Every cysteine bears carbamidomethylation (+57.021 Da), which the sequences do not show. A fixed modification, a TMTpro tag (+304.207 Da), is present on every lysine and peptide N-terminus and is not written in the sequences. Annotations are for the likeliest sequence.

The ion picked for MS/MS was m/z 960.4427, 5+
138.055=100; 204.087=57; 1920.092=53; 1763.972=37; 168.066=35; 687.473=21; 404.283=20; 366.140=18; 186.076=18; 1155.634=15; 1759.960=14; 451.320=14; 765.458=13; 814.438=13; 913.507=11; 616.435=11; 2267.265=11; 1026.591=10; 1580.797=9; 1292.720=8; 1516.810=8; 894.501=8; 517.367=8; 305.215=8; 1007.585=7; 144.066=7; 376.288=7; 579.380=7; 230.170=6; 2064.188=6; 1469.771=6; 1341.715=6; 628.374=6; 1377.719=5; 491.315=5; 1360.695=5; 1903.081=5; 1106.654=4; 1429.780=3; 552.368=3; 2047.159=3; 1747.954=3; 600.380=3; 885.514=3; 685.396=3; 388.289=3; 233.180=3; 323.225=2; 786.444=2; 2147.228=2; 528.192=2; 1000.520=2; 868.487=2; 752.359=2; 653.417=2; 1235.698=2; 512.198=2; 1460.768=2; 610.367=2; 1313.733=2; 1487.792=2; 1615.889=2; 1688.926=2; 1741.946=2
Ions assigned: HexNAc fragment oxonium at 138.055, HexNAc oxonium at 204.087, HexNAc-2H2O oxonium at 168.066, b(4) at 687.473, b(1) at 404.283, HexHexNAc oxonium at 366.140, HexNAc-H2O oxonium at 186.076, y(1) at 451.320, b(3) at 616.435, Y1 at 2267.265, b(2) at 517.367, tag ion at 305.215, HexNAc fragment oxonium at 144.066, a(1) at 376.288, Y0 at 2064.188, y(10) at 1377.719, y(10)-NH3 at 1360.695, y(2) at 552.368, Hex2HexNAc oxonium at 528.192, y(3) at 653.417, HexHexNAcFuc oxonium at 512.198
Top hit: VLVAPPSEEANTTK with an N-glycan of about 2733 Da, composition not settled, taking the precursor as the M+1 isotope peak
How sure: good
Precursor neutral mass: 4797.177 Da

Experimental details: Species of origin: Rattus norvegicus. The sample: material: hippocampus; time: young adult (8 weeks old at start); tmt mix: ethanol gavage and water gavage rats; fraction: 2. Digest: trypsin. These spectra were measured on Q Exactive HF.